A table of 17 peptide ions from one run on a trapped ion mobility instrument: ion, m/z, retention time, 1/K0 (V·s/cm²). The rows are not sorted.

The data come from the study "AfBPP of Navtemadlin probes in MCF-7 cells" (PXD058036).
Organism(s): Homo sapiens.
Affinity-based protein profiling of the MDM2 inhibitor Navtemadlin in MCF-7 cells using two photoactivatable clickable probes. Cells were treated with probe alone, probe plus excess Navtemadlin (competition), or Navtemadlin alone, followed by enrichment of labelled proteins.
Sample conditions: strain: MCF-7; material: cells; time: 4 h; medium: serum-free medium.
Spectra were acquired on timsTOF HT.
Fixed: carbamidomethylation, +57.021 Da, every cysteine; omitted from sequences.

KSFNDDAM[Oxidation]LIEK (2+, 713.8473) RT 7.7 min; 1/K0 = 1.007
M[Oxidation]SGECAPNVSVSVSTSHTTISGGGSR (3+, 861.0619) RT 8.0 min; 1/K0 = 0.956
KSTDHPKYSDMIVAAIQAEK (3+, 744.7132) RT 12.3 min; 1/K0 = 0.907
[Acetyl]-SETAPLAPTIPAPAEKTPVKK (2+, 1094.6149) RT 9.7 min; 1/K0 = 1.232
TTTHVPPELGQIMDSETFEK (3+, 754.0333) RT 15.1 min; 1/K0 = 0.876
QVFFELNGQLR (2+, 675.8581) RT 20.4 min; 1/K0 = 0.938
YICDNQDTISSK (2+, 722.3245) RT 5.4 min; 1/K0 = 0.966
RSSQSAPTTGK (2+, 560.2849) RT 8.0 min; 1/K0 = 0.879
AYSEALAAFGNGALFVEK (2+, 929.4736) RT 20.4 min; 1/K0 = 1.167
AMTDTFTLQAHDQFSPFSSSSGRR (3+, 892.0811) RT 14.2 min; 1/K0 = 1.014
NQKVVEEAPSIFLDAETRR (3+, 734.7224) RT 12.3 min; 1/K0 = 0.983
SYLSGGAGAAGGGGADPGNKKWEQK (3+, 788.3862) RT 6.7 min; 1/K0 = 1.038
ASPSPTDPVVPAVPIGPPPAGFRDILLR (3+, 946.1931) RT 19.4 min; 1/K0 = 1.029
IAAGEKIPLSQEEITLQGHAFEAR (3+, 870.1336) RT 13.8 min; 1/K0 = 1.028
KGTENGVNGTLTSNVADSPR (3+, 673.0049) RT 6.8 min; 1/K0 = 0.878
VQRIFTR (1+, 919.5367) RT 12.4 min; 1/K0 = 1.281
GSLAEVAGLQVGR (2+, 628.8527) RT 12.2 min; 1/K0 = 0.900